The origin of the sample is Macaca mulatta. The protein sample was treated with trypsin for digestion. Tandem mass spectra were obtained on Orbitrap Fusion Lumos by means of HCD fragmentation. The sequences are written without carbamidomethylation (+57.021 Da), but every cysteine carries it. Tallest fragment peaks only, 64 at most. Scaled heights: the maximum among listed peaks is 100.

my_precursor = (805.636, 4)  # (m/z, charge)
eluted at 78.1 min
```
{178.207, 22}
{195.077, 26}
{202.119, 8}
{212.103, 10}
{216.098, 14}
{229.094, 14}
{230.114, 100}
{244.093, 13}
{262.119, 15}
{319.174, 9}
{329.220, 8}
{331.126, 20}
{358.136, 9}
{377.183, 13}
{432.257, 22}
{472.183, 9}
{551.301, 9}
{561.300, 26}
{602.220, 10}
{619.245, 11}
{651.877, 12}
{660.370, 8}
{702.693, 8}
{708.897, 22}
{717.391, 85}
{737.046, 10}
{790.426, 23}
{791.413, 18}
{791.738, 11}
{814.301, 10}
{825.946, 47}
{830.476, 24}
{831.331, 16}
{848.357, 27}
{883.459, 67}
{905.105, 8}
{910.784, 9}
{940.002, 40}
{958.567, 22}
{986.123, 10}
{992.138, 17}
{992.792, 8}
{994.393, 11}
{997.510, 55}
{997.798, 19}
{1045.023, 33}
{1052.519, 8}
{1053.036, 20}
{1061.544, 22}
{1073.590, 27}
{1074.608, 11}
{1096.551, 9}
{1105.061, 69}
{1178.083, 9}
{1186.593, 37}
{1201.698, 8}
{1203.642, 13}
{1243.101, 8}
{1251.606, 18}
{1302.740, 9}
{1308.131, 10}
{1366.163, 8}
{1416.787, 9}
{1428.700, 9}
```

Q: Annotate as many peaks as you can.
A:
mz,ion
202.119,a2
212.103,b2-18
216.098,SQ internal
229.094,NN internal
230.114,b2
244.093,NE internal
262.119,FN internal
319.174,y3
331.126,SQD internal
358.136,NNE internal
377.183,b3
432.257,y4
472.183,NNNE internal
561.300,y5
651.877,y12^2
660.370,y6
708.897,y13^2
717.391,y7
737.046,y20^3
790.426,y14^2
825.946,y15^2
830.476,y8
831.331,b7-17
848.357,b7
883.459,y16^2
940.002,y17^2
958.567,y9
994.393,b8-17
997.510,y18^2
1053.036,y19-17^2
1061.544,y19^2
1073.590,y10
1096.551,y20-17^2
1105.061,y20^2
1178.083,y21-17^2
1186.593,y21^2
1201.698,y11
1302.740,y12
1308.131,y23^2
1416.787,y13

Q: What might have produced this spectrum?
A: TQFNNNEYSQDLDAYNTKDKIGVELSGR
Confidence in the match: confident

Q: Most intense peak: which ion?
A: The m/z 230.114 peak is b2, meaning the first 2 residues (TQ), charge 1+.

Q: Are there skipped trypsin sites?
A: 2 found, after K18 and K20.

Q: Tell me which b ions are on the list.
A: b2, b3 and b7.